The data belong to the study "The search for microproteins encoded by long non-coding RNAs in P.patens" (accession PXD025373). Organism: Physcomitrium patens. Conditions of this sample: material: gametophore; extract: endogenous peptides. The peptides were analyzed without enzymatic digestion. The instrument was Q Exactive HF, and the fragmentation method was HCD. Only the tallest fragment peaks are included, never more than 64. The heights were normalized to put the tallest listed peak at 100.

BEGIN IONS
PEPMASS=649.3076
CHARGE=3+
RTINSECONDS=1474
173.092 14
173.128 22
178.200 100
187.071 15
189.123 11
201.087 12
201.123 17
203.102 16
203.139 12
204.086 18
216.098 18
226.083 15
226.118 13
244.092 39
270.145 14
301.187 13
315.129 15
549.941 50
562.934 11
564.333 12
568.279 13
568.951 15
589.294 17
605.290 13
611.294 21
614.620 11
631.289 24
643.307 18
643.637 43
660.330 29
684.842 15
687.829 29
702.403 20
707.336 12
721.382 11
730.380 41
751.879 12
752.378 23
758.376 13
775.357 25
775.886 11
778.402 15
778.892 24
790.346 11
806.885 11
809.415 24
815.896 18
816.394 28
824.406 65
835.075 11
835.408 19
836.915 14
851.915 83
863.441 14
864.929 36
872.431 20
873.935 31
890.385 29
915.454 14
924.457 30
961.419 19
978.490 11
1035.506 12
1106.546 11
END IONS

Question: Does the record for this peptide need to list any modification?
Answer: Modifications to report: none.

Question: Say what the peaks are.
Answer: 589.294 y5, 660.330 y6 +A, 775.357 y7 +D, 890.385 y8 +D, 961.419 y9 +A, 631.289 y12++ +GDK, 687.829 y13++ +L, 751.879 y14++ +K, 816.394 y15++ +E, 851.915 y16++ +A, 568.279 y16+++, 611.294 y17+++ +E, 244.092 b2 +NE, 315.129 b3 +A, 226.083 b2-H2O, 216.098 a2, 643.307 precursor-H2O+++, 643.637 precursor-NH3+++

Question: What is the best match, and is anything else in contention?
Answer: NEAEKLGDKADDAGRDLE, probability 0.99